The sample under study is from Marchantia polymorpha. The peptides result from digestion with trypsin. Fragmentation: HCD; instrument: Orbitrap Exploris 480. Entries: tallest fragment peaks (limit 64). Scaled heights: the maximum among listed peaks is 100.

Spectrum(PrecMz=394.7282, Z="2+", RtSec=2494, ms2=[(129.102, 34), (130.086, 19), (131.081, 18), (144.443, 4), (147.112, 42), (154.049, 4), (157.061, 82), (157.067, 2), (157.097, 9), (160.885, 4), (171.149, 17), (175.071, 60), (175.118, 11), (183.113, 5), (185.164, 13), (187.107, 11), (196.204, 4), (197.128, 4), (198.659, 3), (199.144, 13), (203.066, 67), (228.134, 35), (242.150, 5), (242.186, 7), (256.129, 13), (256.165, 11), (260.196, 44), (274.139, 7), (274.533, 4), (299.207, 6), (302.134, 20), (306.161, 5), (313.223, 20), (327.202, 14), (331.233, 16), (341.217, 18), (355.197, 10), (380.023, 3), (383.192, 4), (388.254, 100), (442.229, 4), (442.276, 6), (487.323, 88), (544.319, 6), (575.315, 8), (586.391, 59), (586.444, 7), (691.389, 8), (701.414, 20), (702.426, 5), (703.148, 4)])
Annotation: y1-H2O+ (129.102); y1-NH3+ (130.086); y1+ (147.112); internal VG (157.097); internal VV-CO (171.149); a2+ (175.071); internal VV (199.144); b2+ (203.066); internal VGA (228.134); internal GAL (242.150); y2-H2O+ (242.186); internal VVG (256.165); y2+ (260.196); a3+ (274.139); b3+ (302.134); y3-H2O+ (313.223); internal VVGA (327.202); y3+ (331.233); internal VGAL (341.217); b4-H2O+ (383.192); y4+ (388.254); y5+ (487.323); y6+ (586.391); y7+ (701.414)
Top candidate: SDVVGALK (99%)
Matched intensity: 74%; Backbone bonds with an ion: 7 of 7; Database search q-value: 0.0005